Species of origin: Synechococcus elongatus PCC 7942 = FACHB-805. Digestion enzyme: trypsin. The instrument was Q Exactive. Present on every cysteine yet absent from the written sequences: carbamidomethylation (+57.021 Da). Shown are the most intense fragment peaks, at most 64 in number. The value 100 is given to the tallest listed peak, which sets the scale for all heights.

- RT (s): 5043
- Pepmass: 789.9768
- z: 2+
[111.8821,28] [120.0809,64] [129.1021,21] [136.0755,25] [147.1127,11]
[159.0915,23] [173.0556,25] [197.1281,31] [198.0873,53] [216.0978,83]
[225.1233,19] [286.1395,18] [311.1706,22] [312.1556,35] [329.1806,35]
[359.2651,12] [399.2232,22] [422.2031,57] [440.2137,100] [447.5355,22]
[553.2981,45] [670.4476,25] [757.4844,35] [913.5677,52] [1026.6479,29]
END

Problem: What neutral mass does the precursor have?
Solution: It comes to 1577.939 Da, via (m/z − 1.00728) × 2.

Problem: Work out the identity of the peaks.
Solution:
147.1127,y1
359.2651,y3
670.4476,y6
757.4844,y7
913.5677,y9
1026.6479,y10
225.1233,b2
312.1556,b3
440.2137,b4
553.2981,b5
129.1021,y1-18
422.2031,b4-18
197.1281,a2
198.0873,internal-SQ-18
216.0978,internal-SQ
286.1395,internal-SPT
311.1706,internal-LSQ-18
329.1806,internal-LSQ
399.2232,internal-SPTL

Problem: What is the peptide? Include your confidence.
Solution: [Gln->pyro-Glu]-QLSQLLGVSPTLIVK
Assignment confidence: almost certain

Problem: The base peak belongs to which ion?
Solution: What appears at m/z 440.2137 is b4, namely the first 4 residues (QLSQ), charge 1+.